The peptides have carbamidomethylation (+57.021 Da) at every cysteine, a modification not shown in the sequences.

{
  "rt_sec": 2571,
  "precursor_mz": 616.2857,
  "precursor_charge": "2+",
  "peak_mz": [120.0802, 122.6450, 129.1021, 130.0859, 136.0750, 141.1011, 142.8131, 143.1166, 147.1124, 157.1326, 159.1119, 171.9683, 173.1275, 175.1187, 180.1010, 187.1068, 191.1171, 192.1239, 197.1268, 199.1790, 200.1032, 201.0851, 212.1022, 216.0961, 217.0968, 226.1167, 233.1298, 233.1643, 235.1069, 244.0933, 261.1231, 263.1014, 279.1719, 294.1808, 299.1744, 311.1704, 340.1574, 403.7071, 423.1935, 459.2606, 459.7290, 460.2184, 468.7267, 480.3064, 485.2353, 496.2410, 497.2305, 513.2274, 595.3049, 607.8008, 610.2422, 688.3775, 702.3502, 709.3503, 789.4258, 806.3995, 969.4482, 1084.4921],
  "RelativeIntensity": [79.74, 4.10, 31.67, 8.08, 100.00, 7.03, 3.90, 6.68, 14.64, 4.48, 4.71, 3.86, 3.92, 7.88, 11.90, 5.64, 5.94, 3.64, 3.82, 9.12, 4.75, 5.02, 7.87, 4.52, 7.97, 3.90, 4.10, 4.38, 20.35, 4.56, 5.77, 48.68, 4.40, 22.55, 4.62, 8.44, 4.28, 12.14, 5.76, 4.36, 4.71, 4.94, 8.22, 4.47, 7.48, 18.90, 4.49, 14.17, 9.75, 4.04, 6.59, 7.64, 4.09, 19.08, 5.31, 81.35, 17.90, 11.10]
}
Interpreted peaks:
120.0802 immonium F
129.1021 y1-H2O+
130.0859 y1-NH3+
136.0750 immonium Y
147.1124 y1+
159.1119 internal VS-CO
187.1068 internal VS
212.1022 internal PN
233.1298 internal YP-CO
235.1069 a2+
261.1231 internal YP
263.1014 b2+
294.1808 y2+
311.1704 internal PNV
403.7071 y7++
485.2353 y8++
496.2410 y4+
513.2274 internal PNVSD
595.3049 y5+
709.3503 y6+
806.3995 y7+
1084.4921 y9+
Potential peptides:
  FDYPNVSDFK: 0.99
Formula: C58H78N12O18 | Monoisotopic mass: 1230.5557 Da | Mass error: +0.9 ppm | Matched intensity: 72% | Cleavages seen: 8 of 9 | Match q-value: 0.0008

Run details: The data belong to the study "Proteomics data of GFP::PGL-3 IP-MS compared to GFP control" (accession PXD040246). The sample is from Caenorhabditis elegans. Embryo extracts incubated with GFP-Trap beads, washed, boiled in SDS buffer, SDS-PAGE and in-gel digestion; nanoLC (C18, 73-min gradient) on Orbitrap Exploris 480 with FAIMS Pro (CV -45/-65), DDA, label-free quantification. Experimental condition: material: embryos; treatment: heat stress (26 °C); extract: GFP-Trap immunoprecipitation. Digestion of the proteins employed trypsin. Instrument: Orbitrap Exploris 480, HCD.